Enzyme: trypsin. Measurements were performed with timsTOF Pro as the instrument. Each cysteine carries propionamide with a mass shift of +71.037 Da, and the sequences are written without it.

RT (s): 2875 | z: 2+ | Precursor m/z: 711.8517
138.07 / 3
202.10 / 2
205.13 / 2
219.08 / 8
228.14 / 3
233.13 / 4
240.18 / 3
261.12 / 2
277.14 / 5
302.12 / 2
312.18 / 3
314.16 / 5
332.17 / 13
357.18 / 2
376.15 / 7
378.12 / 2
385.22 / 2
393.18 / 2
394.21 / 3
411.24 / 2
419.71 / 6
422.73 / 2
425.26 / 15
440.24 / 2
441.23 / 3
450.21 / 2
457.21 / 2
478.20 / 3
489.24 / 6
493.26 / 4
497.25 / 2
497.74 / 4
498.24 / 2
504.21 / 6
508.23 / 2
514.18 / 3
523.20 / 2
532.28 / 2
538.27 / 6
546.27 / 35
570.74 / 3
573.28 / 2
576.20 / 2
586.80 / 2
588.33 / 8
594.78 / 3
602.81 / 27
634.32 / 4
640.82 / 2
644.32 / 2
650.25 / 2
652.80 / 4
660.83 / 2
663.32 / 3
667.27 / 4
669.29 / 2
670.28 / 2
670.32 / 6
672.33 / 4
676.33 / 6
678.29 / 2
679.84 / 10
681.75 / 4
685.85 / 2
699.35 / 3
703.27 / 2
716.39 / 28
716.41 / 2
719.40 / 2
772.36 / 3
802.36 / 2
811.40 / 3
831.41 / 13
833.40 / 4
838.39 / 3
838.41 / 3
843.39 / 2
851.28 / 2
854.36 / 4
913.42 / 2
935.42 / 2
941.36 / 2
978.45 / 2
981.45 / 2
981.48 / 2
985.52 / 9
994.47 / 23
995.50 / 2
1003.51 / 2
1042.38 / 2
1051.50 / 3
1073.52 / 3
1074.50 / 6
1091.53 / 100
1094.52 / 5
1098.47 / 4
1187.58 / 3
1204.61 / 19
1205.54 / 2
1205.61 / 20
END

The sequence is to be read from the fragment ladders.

With a charge of 2+, the precursor at m/z 711.8517 amounts to 1421.689 Da as a neutral molecule.

For the y series, read from the C-terminus and start from water plus a proton (19.018):
y2 312.18: +293.16 = maybe H + R; order not shown
y3 425.26: +113.08 = L/I
y4 588.33: +163.07 = Y
y5 716.39: +128.06 = Q
y6 831.41: +115.02 = D
y7 994.47: +163.06 = Y
y8 1091.53: +97.06 = P
y9 1204.61: +113.08 = L/I
From the last y ion to the whole peptide (MH+): 218.09 = maybe A + F, or A + M(+15.99), or M + S; order not shown

b series, N-terminal residue first, counted from a proton (1.007):
b2 219.08: +218.07 = maybe A + M(+15.99), or M + S; order not shown
b3 332.17: +113.09 = L/I

The steps fix [218.07]LPYDQYL[293.16], where a mass stands for residues that they leave open. Mass does not tell L from I, so L stands for either.

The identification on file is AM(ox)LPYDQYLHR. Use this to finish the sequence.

AM(ox) weighs 218.073, for the gap of 218.07.
HR weighs 293.160, for the gap of 293.16.
Its calculated mass is 1421.676 Da, and the precursor gives 1421.689.

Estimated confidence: very strong, 99%
Fragment ions: 312.18 [y2], 425.26 [y3], 588.33 [y4], 716.39 [y5], 831.41 [y6], 994.47 [y7], 497.74 [y7++], 1091.53 [y8], 546.27 [y8++], 1204.61 [y9], 602.81 [y9++], 676.33 [y10++], 219.08 [b2], 332.17 [b3], 699.35 [y5-NH3], 1073.52 [y8-H2O], 1074.50 [y8-NH3], 1187.58 [y9-NH3], 314.16 [b3-H2O], 679.84 [p-CH4SO++], 489.24 [internal-LPYD], 504.21 [internal-PYDQ], 667.27 [internal-PYDQY], 1205.61 [y9 13C]